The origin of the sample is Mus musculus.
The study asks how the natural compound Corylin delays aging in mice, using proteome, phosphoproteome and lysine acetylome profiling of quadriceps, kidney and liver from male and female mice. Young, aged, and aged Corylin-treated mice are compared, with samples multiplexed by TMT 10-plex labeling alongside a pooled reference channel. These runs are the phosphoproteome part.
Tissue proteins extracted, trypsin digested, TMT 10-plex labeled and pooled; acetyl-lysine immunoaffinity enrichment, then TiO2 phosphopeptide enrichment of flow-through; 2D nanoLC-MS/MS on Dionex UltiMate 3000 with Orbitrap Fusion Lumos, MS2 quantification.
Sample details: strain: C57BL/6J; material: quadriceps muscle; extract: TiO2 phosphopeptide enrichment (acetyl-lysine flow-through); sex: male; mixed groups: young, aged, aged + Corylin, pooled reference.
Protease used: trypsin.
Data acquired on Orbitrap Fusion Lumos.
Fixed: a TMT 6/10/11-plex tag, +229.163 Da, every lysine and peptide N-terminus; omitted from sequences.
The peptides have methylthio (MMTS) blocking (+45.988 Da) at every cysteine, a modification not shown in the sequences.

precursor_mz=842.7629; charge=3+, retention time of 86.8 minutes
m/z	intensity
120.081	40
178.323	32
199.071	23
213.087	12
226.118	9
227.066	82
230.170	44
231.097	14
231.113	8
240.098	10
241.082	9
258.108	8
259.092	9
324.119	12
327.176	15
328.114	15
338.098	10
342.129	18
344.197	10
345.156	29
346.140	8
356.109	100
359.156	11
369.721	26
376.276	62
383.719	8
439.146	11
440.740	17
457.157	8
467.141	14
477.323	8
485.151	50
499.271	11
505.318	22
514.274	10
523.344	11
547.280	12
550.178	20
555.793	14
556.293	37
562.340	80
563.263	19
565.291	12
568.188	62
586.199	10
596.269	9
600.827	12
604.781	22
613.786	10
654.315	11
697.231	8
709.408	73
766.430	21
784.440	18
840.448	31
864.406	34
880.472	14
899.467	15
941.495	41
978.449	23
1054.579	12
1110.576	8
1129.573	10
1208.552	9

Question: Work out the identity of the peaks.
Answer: y3 = 562.340 | y4 = 709.408 | y1 = 376.276 | tag ion = 230.170 | y6 = 941.495 | imm. F = 120.081 | b4-H3PO4 = 556.293 | b6 = 864.406 | y5 = 840.448 | b7 = 978.449 | y2 = 505.318 | b6-H3PO4 = 766.430 | b7-H3PO4 = 880.472 | y7 = 1054.579 | b3-H3PO4 = 499.271 | b9-H2O = 1208.552

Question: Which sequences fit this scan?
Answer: EAS[Phospho]GPINFTVFLTMFGEK (confidence 99%)

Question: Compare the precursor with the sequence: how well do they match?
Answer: The error is -0.6 ppm, given a calculated m/z of 842.7634.